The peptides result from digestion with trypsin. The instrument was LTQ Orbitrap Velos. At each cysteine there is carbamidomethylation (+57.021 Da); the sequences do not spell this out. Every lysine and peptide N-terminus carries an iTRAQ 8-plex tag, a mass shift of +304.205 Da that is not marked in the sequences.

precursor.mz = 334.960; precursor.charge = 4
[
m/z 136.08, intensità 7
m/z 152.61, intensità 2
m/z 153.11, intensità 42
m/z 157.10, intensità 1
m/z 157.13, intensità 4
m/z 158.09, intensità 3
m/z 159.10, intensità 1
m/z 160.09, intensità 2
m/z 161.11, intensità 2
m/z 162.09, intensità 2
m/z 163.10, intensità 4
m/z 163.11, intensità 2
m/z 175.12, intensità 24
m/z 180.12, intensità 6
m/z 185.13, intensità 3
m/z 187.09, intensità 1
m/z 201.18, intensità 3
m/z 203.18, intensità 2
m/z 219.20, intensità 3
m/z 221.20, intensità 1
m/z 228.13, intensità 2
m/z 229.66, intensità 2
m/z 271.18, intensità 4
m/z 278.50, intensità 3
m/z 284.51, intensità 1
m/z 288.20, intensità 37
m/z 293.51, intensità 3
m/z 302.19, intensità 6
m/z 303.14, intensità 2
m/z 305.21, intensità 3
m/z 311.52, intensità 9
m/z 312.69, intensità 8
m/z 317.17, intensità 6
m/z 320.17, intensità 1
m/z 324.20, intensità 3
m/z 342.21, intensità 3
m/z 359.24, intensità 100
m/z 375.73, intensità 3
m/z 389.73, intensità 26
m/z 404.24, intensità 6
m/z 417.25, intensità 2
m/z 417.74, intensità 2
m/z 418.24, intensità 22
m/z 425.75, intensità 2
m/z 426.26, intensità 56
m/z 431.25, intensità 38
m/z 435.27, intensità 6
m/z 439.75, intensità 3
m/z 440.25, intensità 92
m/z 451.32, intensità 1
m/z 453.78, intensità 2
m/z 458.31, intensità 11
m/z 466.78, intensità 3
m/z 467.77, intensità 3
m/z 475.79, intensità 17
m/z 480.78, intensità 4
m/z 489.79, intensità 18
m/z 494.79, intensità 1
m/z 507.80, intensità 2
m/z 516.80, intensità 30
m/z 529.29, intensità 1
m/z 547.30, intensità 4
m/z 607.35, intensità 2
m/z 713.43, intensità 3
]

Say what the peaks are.
y1	175.12
y2	288.20
y3	359.24
y3^2	180.12
y4	458.31
y4^2	229.66
y7	713.43
y8^2	435.27
b2^2	312.69
b4^2	389.73
b5^2	440.25
b6^2	489.79
y1-NH3	158.09
y2-NH3	271.18
y3-NH3	342.21
b2-NH3	607.35
b5-H2O^2	431.25
b6-H2O^2	480.78
b7-NH3^2	516.80
int AL-CO	157.13
int AL	185.13
imm. Y	136.08

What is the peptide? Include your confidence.
YRPGTVALR
Match probability: 90%